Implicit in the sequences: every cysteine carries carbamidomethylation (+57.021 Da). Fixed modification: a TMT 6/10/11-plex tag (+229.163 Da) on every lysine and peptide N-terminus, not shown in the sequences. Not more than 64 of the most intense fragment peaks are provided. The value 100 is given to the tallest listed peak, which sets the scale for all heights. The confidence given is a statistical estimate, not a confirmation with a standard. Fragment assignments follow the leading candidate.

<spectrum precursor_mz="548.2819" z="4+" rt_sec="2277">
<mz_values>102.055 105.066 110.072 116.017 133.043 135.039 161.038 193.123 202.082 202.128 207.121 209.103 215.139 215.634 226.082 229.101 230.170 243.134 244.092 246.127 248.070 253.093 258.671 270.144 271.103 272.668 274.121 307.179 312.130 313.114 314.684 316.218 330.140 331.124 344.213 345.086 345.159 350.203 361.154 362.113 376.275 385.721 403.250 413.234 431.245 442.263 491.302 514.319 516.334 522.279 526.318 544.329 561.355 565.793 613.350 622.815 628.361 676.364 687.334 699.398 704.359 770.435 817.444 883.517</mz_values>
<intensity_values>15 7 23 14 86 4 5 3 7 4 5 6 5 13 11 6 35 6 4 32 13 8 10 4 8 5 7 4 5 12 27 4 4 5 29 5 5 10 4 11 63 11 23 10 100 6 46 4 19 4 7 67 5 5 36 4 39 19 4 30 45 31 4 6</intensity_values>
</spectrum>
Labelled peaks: {"376.28": "y1", "491.30": "y2", "628.36": "y3", "314.68": "y3++", "699.40": "y4", "350.20": "y4++", "770.44": "y5", "385.72": "y5++", "883.52": "y6", "442.26": "y6++", "522.28": "y7++", "565.79": "y8++", "622.82": "y9++", "687.33": "y10++", "344.21": "b1", "431.25": "b2", "544.33": "b3", "704.36": "b4", "817.44": "b5", "413.23": "b2-H2O", "526.32": "b3-H2O", "316.22": "a1", "403.25": "a2", "516.33": "a3", "676.36": "a4", "202.08": "int NS", "209.10": "int AH", "215.14": "int IE-CO", "226.08": "int EN-H2O", "243.13": "int IE", "244.09": "int EN", "246.13": "int LC-CO", "248.07": "int SC", "253.09": "int HD", "274.12": "int LC", "313.11": "int ENS-H2O", "331.12": "int ENS", "345.16": "int CIA", "361.15": "int SLC", "362.11": "int NSC", "102.06": "immonium E", "110.07": "immonium H", "133.04": "immonium C(cam)", "230.17": "intact tag"}
Best hit: NSLCIENSCIAAHDK
Probability: 0.99
Modifications: only the fixed ones
Elemental formula: C85[13C]8H154N24[15N]2O30S2
Calculated monoisotopic mass: 2189.0975 Da
Precursor error: +0.5 ppm
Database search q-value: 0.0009
From protein: Transforming growth factor-beta-induced protein ig-h3 (TGFBI, Q15582)
Residues: 470-484
Species: Homo sapiens
Order not fixed by the main ion series: none

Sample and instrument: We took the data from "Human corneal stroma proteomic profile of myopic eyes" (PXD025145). Sample source (organism): Homo sapiens. Sample details: run type: fraction series; material: corneal stroma tissue (surgical lenticule); clinical group: myopia; tmt channels: low myopia (3 pools) and high myopia (3 pools); fraction: fraction 5. The protein sample was treated with trypsin for digestion. Mass spectrometer: Q Exactive. Fragmentation method: HCD.